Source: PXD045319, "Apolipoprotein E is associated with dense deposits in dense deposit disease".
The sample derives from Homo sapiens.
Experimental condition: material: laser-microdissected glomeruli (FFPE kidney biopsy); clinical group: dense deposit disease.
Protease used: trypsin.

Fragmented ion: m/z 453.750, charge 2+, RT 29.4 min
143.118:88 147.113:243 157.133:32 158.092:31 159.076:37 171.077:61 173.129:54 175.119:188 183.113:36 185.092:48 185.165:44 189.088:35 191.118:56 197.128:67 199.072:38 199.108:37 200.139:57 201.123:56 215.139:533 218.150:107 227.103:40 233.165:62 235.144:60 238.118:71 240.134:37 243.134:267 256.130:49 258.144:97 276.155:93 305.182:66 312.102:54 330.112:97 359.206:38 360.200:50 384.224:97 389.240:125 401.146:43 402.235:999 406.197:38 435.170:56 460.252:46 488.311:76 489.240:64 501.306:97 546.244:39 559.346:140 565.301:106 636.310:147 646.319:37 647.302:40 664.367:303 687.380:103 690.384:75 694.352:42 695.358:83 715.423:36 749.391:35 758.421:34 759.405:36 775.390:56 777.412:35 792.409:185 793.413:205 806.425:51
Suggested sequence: LEYVPSAK 0.99
Elemental formula: C42H67N9O13
Backbone bonds with an ion: 7 of 7
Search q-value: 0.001
Precursor neutral mass: 905.485 Da
Ion assignments:
- 147.113: y1
- 159.076: internal SA
- 185.092: internal PS
- 197.128: internal VP
- 200.139: y2-H2O
- 201.123: y2-NH3
- 215.139: a2
- 218.150: y2
- 238.118: internal PSA-H2O
- 243.134: b2
- 256.130: internal PSA
- 305.182: y3
- 384.224: y4-H2O
- 402.235: y4
- 406.197: b3
- 501.306: y5
- 664.367: y6
- 793.413: y7